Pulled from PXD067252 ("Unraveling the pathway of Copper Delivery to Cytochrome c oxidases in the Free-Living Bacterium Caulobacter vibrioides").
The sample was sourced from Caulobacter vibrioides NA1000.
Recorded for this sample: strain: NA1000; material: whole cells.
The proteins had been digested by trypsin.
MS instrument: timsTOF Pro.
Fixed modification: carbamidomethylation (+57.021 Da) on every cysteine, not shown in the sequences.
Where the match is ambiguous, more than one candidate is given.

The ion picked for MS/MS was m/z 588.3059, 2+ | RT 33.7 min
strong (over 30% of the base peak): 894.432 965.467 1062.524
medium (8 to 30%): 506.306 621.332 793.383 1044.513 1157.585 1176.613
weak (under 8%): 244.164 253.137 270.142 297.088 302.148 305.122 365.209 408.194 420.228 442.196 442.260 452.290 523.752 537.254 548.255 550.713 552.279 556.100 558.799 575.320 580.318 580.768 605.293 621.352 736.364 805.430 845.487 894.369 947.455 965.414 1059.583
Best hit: LPATGDDFALR (0.99)
Formula: C52H82N14O17
Precursor mass error: -0.8 ppm
Share of listed intensity explained: 67%
Bond coverage: 7 of 10
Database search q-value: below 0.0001
Precursor neutral mass: 1174.597 Da
Order taken from the database: F8-R11
Interpreted peaks: 442.20 [PATGD internal], 506.31 [y4], 621.33 [y5], 736.36 [y6], 793.38 [y7], 894.43 [y8], 947.46 [y9-H2O], 965.47 [y9], 1044.51 [y10-H2O], 1062.52 [y10]